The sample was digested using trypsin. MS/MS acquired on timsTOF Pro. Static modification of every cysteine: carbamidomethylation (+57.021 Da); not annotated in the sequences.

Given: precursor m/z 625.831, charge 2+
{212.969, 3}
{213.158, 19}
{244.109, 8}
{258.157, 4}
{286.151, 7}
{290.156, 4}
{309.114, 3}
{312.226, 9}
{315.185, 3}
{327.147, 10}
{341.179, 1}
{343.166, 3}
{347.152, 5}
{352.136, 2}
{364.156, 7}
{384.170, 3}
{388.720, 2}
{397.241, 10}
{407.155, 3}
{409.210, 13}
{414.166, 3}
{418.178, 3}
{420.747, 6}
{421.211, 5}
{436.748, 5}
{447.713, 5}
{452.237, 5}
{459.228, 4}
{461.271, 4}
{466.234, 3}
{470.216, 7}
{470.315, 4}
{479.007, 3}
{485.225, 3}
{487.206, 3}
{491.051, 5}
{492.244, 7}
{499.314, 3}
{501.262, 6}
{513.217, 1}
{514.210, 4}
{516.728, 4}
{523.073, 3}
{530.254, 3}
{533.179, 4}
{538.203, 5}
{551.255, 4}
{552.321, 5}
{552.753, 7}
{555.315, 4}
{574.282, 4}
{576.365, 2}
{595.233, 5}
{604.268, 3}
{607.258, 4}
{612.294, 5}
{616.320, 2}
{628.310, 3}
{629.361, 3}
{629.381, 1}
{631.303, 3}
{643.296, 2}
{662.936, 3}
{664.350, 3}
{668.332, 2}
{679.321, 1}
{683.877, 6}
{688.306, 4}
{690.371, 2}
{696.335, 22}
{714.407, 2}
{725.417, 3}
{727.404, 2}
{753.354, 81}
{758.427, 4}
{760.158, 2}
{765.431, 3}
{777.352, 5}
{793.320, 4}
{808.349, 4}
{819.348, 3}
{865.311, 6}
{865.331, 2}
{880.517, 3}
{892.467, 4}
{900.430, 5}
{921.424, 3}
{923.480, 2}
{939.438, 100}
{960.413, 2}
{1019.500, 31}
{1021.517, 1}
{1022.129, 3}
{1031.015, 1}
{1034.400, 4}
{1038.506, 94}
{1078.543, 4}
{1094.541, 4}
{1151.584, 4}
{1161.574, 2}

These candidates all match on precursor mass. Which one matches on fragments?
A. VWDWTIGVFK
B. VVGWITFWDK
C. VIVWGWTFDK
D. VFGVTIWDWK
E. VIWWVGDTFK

It's C: VIVWGWTFDK.

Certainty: 99%
Peak labels: 409.21 = y3, 696.34 = y5, 753.35 = y6, 939.44 = y7, 470.22 = y7 2+, 1038.51 = y8, 1151.58 = y9, 213.16 = b2, 312.23 = b3, 492.24 = y4-H2O, 679.32 = y5-NH3, 921.42 = y7-H2O, 244.11 = int WG, 258.16 = int VW-CO, 286.15 = int VW